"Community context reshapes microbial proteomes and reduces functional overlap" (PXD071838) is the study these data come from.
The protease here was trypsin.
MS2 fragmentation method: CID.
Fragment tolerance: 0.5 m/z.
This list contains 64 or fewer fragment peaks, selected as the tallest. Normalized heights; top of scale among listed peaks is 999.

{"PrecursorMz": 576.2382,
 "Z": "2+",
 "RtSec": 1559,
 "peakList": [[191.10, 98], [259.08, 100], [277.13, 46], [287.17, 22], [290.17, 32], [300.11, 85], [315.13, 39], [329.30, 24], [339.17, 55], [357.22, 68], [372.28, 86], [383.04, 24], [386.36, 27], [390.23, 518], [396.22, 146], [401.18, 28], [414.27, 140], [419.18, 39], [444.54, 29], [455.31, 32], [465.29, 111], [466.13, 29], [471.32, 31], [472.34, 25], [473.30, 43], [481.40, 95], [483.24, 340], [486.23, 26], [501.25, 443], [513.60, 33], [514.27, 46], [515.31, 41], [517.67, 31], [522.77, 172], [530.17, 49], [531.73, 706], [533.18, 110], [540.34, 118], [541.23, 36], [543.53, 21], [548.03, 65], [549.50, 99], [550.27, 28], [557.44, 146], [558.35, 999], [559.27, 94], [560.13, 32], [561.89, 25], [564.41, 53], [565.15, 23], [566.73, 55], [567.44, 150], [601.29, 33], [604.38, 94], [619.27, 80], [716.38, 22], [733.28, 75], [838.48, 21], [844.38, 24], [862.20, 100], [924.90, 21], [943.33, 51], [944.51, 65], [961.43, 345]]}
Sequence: ESSDEANEVTA, probability 99%
Mods: none
Molecular formula: C44H70N12O24
Mass error: -0.6 ppm
Share of listed intensity explained: 17%
From protein: Queuosine precursor transporter (SAMN02745229_03957, A0A1M6FRA0)
Measured neutral mass: 1150.462 Da
Residues whose order the peaks leave open: E1-E5, N7-E8, T10-A11
Matched peaks: 191.10 y2; 290.17 y3; 533.18 y5; 604.38 y6; 619.27 b6; 862.20 b8; 961.43 b9; 530.17 b5-H2O; 601.29 b6-H2O; 844.38 b8-H2O; 943.33 b9-H2O; 567.44 p-H2O++